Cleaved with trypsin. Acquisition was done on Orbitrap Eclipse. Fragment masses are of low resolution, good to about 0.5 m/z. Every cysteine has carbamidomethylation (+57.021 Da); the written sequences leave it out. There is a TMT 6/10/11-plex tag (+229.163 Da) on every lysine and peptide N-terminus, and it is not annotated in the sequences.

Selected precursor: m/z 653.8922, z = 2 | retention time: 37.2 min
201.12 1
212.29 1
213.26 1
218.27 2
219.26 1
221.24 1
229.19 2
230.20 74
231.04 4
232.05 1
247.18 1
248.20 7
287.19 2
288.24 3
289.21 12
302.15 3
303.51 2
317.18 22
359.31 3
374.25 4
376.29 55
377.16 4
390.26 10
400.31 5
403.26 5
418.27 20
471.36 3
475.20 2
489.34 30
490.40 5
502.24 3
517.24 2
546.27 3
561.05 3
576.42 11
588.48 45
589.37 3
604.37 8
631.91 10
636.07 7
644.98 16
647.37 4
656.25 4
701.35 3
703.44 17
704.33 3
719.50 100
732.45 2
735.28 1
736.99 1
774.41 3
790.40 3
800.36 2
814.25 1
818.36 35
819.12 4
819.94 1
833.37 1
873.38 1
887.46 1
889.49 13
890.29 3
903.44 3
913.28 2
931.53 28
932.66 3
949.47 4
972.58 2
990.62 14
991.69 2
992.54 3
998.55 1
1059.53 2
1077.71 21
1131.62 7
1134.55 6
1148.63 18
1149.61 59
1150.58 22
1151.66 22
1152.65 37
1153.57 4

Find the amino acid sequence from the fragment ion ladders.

For precursor m/z 653.8922 and charge 2+: neutral mass 1305.770 Da.

In the y series, reading runs from the C-terminus and begins at water plus a proton (19.018):
y1 376.29: +357.27 = K(+229.16)
y2 489.34: +113.05 = L/I
y3 588.48: +99.14 = V
y4 703.44: +114.96 = D
y5 889.49: +186.05 = W
y6 990.62: +101.13 = T
Mass difference, last y ion to MH+: 316.16 = S with the terminal +229.16

The b series is read from the N-terminus and starts from a proton (1.007):
b1 317.18: +316.17 = S with the terminal +229.16
b2 418.27: +101.09 = T
b3 604.37: +186.10 = W
b4 719.50: +115.13 = D
b5 818.36: +98.86 = V
b6 931.53: +113.17 = L/I
How far from the last b ion to MH+ minus water? 357.24 = K(+229.16)

The match is STWDVIK (calculated mass 1305.770 Da). The ladders do not distinguish L from I.

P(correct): 99%
Fragment ions:
m/z 719.50: b4
m/z 376.29: y1
m/z 588.48: y3
m/z 818.36: b5
m/z 489.34: y2
m/z 931.53: b6
m/z 317.18: b1
m/z 418.27: b2
m/z 703.44: y4
m/z 644.98: p-H2O++
m/z 990.62: y6
m/z 889.49: y5
m/z 289.21: a1
m/z 576.42: a3
m/z 390.26: a2
m/z 604.37: b3
m/z 490.40: y2 iso1
m/z 400.31: b2-H2O
m/z 377.16: y1 iso1
m/z 790.40: a5
m/z 701.35: b4-H2O
m/z 704.33: y4 iso1
m/z 589.37: y3 iso1
m/z 359.31: y1-NH3
m/z 471.36: y2-H2O
m/z 932.66: b6 iso1
m/z 800.36: b5-H2O
m/z 991.69: y6 iso1